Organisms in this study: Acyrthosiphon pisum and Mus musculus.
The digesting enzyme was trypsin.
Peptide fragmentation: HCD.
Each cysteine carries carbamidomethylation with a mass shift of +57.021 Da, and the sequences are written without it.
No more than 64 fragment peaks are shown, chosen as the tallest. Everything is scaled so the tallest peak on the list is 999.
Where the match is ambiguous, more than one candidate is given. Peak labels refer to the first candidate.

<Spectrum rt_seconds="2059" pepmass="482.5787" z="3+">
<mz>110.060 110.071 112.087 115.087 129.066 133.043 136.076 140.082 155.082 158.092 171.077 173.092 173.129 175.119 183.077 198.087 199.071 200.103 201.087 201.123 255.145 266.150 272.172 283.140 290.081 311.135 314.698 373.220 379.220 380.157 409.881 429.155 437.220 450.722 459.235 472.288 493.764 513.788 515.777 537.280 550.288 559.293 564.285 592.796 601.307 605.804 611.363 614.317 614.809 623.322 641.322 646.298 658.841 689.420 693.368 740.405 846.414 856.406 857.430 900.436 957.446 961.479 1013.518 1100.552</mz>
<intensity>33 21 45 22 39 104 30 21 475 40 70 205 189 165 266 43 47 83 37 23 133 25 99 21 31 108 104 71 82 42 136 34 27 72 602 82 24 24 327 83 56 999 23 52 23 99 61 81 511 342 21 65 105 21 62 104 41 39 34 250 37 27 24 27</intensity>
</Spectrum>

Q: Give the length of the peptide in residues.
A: The peptide is 12 residues long.

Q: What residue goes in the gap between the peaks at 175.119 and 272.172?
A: A residue mass of 97.053, that of proline (P), matches the observed gap of 97.053.

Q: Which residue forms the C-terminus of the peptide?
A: Arginine, i.e. R.

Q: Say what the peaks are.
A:
y1 +R 175.119
y2 +P 272.172
y3 +T 373.220
y4 +V 472.288
y5++ +R 314.698
y6++ +E 379.220
y7++ +C 459.235
y8++ +I 515.777
y9++ +S 559.293
y10++ +Q 623.322
y11++ +A 658.841
b2 +EA 201.087
y1-NH3 158.092
y2-NH3 255.145
y5-NH3 611.363
y6-NH3 740.405
y7-NH3 900.436
y7-NH3++ 450.722
y8-NH3 1013.518
y9-NH3 1100.552
y9-H2O++ 550.288
y10-H2O++ 614.317
y10-NH3++ 614.809
b2-H2O 183.077
b3-H2O 311.135
a2 173.092
int. SI-CO 173.129
int. AQ 200.103
int. SI 201.123
int. CE 290.081
R-NH3 immonium 112.087
C(cam) immonium 133.043

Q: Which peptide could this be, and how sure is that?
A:
* EAQSICERVTPR, 0.99

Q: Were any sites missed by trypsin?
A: 1, C-terminal to R8.

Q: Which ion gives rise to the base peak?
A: The ion y9++ gives the peak at m/z 559.293; it corresponds to the last 9 residues (SICERVTPR), charge 2+.

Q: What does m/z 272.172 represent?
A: m/z 272.172 = y2; the last 2 residues (PR), charge 1+.